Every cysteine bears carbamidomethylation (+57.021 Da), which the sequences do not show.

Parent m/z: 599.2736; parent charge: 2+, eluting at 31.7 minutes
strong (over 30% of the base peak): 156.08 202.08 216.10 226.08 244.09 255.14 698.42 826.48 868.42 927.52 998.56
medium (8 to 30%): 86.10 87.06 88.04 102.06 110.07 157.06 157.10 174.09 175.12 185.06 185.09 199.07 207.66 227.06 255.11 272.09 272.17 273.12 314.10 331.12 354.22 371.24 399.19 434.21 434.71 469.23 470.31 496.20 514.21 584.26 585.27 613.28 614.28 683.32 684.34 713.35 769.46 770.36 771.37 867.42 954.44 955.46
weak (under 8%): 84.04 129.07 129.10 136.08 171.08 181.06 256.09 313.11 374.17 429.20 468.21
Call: NESPSVDDVVH - 99%
PTMs: none
Elemental formula: C49H76N14O21
Precursor error: +1.4 ppm
Intensity explained: 42%
Annotated peaks: imm E-H2O at 84.04; a1+ at 87.06; imm D at 88.04; imm E at 102.06; imm H at 110.07; y1+ at 156.08; a2+ at 216.10; b2-H2O+ at 226.08; b2-NH3+ at 227.06; b2+ at 244.09; y2+ at 255.14; b3-H2O+ at 313.11; b3-NH3+ at 314.10; b3+ at 331.12; y3+ at 354.22; internal PSVD at 399.19; internal VDDV at 429.20; y8++ at 434.21; internal PSVDD at 514.21; y5+ at 584.26; internal PSVDDV at 613.28; b6+ at 614.28; y6+ at 683.32; y7+ at 770.36; y8+ at 867.42; y9+ at 954.44

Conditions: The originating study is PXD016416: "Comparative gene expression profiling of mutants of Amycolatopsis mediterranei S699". Species sampled: Amycolatopsis mediterranei S699. Proteome profiling compares wild type Amycolatopsis mediterranei S699 with the mutant DCO#34, which produces 24-desmethylrifamycin B, at 42 h and 96 h of growth to study how rifamycin and its analog are made. A strain that does not produce the analog serves as negative control. Conditions of this sample: material: cells. The digestion used trypsin. Instrument for these spectra: Q Exactive.